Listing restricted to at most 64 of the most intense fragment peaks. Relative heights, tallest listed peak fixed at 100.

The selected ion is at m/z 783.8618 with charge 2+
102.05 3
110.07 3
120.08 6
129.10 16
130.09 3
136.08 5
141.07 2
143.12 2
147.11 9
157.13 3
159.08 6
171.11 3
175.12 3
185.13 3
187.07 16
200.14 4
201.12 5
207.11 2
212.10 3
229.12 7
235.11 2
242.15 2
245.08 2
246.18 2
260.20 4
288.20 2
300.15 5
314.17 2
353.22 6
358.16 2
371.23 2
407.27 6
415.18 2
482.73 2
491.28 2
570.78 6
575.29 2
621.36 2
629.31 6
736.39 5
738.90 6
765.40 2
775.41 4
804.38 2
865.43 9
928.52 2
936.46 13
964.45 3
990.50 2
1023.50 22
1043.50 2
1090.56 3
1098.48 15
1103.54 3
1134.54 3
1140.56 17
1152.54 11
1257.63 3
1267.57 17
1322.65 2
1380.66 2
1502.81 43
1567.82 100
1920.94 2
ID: GELDESAEDDVFLK
Confidence in the match: confident
PTMs: none | Elemental formula: C67H103N15O28 | Precursor mass error: -0.4 ppm | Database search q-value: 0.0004 | Neutral mass: 1565.709 Da
Interpreted peaks:
102.05: immonium E
120.08: immonium F
129.10: y1-H2O
130.09: y1-NH3
147.11: y1
159.08: a2
187.07: b2
260.20: y2
300.15: b3
358.16: internal-ELD
407.27: y3
415.18: b4
621.36: y5
736.39: y6
865.43: y7
936.46: y8
1023.50: y9
1134.54: y10-H2O
1152.54: y10
1267.57: y11
1380.66: y12

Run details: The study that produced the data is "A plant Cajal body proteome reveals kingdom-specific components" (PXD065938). In terms of species, the sample is from Nicotiana benthamiana. Sample conditions: material: leaf nuclear fractions and isolated Cajal bodies; extract: fluorescence-activated sorted nuclei and particles, crosslink reversed; method: label-free, Orbitrap Exploris 480, top20 HCD; pooled peak list. Peptides were produced with trypsin as the protease. Processing: isotope clusters collapsed and converted to charge 1; other peaks left as measured.